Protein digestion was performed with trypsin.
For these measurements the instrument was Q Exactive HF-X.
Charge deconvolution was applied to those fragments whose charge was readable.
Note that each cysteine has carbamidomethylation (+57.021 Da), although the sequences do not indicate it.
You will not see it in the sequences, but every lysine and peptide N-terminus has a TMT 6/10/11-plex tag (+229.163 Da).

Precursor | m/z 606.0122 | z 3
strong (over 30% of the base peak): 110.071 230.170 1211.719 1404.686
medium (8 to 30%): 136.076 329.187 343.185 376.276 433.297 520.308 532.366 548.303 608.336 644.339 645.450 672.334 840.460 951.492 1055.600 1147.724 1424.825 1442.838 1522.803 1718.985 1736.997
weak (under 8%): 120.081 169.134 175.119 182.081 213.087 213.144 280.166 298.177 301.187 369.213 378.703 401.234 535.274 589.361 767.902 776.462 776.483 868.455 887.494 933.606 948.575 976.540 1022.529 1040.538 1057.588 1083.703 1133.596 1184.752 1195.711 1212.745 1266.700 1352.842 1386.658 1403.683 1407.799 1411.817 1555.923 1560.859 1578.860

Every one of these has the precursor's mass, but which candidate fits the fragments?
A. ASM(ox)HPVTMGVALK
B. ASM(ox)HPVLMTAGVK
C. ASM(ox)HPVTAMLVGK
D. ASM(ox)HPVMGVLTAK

ASM(ox)HPVTAMLVGK (C).

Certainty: 0.99
Annotated peaks: 110.071 is immonium H, 230.170 is tag ion, 280.166 is PVT-H2O internal, 298.177 is PVT internal, 369.213 is PVTA internal, 376.276 is y1, 433.297 is y2, 532.366 is y3, 535.274 is b3, 608.336 is b4-CH4SO, 644.339 is a4, 645.450 is y4, 672.334 is b4, 776.483 is y5, 840.460 is a6, 868.455 is b6, 948.575 is y7, 951.492 is b7-H2O, 976.540 is b8-CH4SO, 1022.529 is b8-H2O, 1040.538 is b8